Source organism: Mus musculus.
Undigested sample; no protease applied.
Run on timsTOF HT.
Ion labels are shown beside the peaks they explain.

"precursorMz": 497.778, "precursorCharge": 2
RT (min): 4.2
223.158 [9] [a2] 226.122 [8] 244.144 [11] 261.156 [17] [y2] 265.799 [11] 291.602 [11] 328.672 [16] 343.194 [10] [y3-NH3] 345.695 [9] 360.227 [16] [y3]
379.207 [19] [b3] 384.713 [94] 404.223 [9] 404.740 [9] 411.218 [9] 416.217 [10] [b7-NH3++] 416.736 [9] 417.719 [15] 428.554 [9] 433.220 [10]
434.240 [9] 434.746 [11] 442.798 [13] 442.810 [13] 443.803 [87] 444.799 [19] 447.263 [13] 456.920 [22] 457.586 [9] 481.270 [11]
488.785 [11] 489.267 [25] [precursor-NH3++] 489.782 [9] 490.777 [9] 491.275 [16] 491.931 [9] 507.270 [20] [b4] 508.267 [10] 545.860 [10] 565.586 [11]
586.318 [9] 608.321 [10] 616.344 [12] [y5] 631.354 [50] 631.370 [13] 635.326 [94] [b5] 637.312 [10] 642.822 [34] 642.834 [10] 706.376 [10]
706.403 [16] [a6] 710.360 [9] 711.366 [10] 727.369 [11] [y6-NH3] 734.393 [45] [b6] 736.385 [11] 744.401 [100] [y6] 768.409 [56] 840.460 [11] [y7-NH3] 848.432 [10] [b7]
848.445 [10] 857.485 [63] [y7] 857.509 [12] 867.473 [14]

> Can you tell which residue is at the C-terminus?
That is lysine (K).

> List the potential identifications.
HIQQQVNK (very strong, 99%)

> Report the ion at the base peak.
The signal at m/z 744.401 is annotated y6: the last 6 residues (QQQVNK), charge 1+.

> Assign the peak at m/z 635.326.
Assignment for m/z 635.326: b5, i.e. the first 5 residues (HIQQQ), charge 1+.

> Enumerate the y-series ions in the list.
y2, y3, y5, y6 and y7.